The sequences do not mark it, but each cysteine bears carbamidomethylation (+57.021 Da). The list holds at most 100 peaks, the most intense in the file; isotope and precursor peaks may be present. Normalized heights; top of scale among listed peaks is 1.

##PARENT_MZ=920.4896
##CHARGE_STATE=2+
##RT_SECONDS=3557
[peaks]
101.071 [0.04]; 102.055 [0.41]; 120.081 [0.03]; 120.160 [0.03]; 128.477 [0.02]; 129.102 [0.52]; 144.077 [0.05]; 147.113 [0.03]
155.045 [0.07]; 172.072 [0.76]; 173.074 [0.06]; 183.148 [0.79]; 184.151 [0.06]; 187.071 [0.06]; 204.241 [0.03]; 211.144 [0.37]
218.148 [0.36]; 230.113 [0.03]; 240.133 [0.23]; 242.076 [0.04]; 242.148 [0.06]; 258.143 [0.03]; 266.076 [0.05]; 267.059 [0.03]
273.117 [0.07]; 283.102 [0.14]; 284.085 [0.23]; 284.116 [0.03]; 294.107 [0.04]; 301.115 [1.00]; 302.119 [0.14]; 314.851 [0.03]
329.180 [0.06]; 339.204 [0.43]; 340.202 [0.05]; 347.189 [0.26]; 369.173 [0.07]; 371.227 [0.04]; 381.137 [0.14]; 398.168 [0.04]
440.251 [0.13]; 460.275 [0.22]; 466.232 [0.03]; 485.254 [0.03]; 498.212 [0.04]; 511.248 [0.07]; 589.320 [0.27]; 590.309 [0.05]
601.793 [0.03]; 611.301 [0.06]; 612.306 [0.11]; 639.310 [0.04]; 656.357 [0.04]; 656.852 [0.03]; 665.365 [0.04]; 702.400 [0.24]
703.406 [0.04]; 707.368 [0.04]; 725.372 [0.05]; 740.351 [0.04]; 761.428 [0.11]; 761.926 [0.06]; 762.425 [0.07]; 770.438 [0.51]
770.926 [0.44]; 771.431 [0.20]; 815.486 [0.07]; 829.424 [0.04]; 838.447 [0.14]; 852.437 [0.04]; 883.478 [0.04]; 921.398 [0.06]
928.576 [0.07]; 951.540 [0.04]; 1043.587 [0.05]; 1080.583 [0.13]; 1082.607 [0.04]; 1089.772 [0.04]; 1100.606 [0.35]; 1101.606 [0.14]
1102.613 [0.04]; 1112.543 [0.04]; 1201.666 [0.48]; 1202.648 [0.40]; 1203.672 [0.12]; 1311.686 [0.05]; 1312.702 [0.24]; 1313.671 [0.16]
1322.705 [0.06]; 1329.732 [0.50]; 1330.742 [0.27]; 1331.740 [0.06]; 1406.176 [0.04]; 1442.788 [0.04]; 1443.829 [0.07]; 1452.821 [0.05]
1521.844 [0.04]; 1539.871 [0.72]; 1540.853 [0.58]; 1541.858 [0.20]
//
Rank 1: NGEPIQTGDLLLEIEKA
Reliability: 0.99
Elemental formula: C80H134N20O29 | Calculated mass: 1838.9626 Da | Precursor mass error: +1.1 ppm | Matched intensity: 71% | Backbone bonds with an ion: 14 of 16 | Protein match: Pyruvate carboxylase (pyc, Q9KWU4) | Protein positions: 1132-1148 | Organism: Bacillus subtilis
Marked peaks: 101.071 (imm. Q) | 102.055 (imm. E) | 144.077 (a(2)) | 155.045 (b(2)-NH3) | 172.072 (b(2)) | 173.074 (b(2) isotope) | 183.148 (int. PI-CO) | 184.151 (int. PI-CO isotope) | 187.071 (int. GE) | 211.144 (int. PI) | 218.148 (y(2)) | 230.113 (int. QT) | 240.133 (int. EK-H2O) | 242.148 (int. IQ) | 258.143 (int. EK) | 273.117 (a(3)) | 283.102 (b(3)-H2O) | 284.085 (b(3)-NH3) | 301.115 (b(3)) | 302.119 (b(3) isotope) | 329.180 (y(3)-H2O) | 339.204 (int. PIQ) | 347.189 (y(3)) | 371.227 (int. IEK) | 381.137 (b(4)-NH3) | 398.168 (b(4)) | 440.251 (int. PIQT) | 460.275 (y(4)) | 511.248 (b(5)) | 589.320 (y(5)) | 639.310 (b(6)) | 656.357 (y(12)-H2O++) | 665.365 (y(12)++) | 702.400 (y(6)) | 703.406 (y(6) isotope) | 740.351 (b(7)) | 761.428 (y(14)-H2O++) | 761.926 (y(14)-H2O++ isotope) | 762.425 (y(14)-H2O++ 2nd isotope) | 770.438 (y(14)++) | 815.486 (y(7)) | 928.576 (y(8)) | 1043.587 (y(9)) | 1082.607 (y(10)-H2O) | 1100.606 (y(10)) | 1101.606 (y(10) isotope) | 1102.613 (y(10) 2nd isotope) | 1201.666 (y(11)) | 1312.702 (y(12)-NH3) | 1329.732 (y(12)) | 1330.742 (y(12) isotope) | 1331.740 (y(12) 2nd isotope) | 1442.788 (y(13)) | 1521.844 (y(14)-H2O) | 1539.871 (y(14))

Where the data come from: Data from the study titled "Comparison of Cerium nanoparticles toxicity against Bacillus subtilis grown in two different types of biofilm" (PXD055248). The material is from Bacillus subtilis. Experimental condition: strain: NCIB3610. Proteins were proteolysed with trypsin. Mass spectrometer: Q Exactive.